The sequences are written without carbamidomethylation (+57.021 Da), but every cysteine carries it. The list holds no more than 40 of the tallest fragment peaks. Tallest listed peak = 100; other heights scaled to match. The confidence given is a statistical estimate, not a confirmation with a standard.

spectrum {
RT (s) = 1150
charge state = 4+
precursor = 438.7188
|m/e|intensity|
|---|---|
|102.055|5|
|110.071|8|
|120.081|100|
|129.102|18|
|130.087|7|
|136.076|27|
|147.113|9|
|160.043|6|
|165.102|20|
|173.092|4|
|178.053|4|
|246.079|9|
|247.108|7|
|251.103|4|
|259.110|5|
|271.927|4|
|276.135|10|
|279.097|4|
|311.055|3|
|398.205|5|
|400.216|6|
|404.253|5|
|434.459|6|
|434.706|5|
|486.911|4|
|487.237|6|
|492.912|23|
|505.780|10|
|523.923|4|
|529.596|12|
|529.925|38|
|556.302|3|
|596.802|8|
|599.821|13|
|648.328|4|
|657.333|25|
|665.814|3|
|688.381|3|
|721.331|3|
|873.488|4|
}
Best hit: FQYDSTHGKFHGTVK 99%
Mods: none | Calculated mass: 1750.8427 Da | Matched intensity: 67% | Bond coverage: 9 of 14 | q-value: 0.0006 | Taxon: Homo sapiens | Neutral mass: 1750.846 Da
Fragment matches:
imm(H): 110.07
imm(F): 120.08
y1-H2O: 129.10
y1-NH3: 130.09
imm(Y): 136.08
y1: 147.11
int. YD-CO: 251.10
b2-NH3: 259.11
b2: 276.14
int. YD: 279.10
y11^3: 400.22
y4: 404.25
parent-NH3^4: 434.46
parent-NH3^4+i: 434.71
y13^3: 492.91
y9^2: 505.78
y10^2: 556.30
y11^2: 599.82
y12-H2O^2: 648.33
y12^2: 657.33
y6: 688.38
y8: 873.49

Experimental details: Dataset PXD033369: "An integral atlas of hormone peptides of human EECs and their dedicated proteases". This one is from Homo sapiens. Sample conditions: genotype: CPE knockout. There was no protease digestion in this experiment. Instrument = Orbitrap Exploris 480.